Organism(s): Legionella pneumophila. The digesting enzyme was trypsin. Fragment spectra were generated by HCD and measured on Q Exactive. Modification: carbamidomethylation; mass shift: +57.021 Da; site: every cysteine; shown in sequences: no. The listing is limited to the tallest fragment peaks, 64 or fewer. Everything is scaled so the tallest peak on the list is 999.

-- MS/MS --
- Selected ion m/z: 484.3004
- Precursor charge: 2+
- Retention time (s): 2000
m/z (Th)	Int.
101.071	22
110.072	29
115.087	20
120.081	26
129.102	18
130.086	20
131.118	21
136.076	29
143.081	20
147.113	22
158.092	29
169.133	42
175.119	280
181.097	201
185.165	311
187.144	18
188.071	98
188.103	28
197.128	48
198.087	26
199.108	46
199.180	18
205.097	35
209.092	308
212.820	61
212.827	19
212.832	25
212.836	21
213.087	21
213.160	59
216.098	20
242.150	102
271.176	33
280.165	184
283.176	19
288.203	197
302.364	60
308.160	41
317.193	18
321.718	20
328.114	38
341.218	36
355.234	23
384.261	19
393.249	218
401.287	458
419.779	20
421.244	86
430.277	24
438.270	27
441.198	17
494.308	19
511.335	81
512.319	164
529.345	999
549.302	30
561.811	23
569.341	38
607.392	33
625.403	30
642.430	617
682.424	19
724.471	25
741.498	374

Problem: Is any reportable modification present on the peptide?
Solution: No, none to report.

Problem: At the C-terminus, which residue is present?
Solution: Arginine, i.e. R.

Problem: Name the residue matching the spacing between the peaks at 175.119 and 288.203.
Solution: The spacing of 113.084 matches leucine or isoleucine (L/I), whose residue mass is 113.084.

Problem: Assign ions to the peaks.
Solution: {"175.119": "y1", "288.203": "y2", "401.287": "y3", "529.345": "y4", "642.430": "y5", "321.718": "y5^2", "741.498": "y6", "419.779": "y7^2", "158.092": "y1-NH3", "271.176": "y2-NH3", "384.261": "y3-NH3", "511.335": "y4-H2O", "512.319": "y4-NH3", "625.403": "y5-NH3", "724.471": "y6-NH3", "209.092": "b2-H2O", "308.160": "b3-H2O", "421.244": "b4-H2O", "549.302": "b5-H2O", "199.108": "a2", "169.133": "internal-PV-CO", "185.165": "internal-VI-CO", "197.128": "internal-PV", "213.160": "internal-VI", "242.150": "internal-IQ", "341.218": "internal-VIQ", "355.234": "internal-IQL", "438.270": "internal-PVIQ", "101.071": "Imm-Q"}

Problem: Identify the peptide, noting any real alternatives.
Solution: {"EPVIQLLR": "99%"}

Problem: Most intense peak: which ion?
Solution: Ion y4 is the peak at m/z 529.345: the last 4 residues (QLLR), charge 1+.

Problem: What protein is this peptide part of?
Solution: Lysosomal dipeptide transporter MFSD1 (JBJ86_07470, A0AAN5PJ14), residues 208 to 215; number of other genes with the same peptide: 2.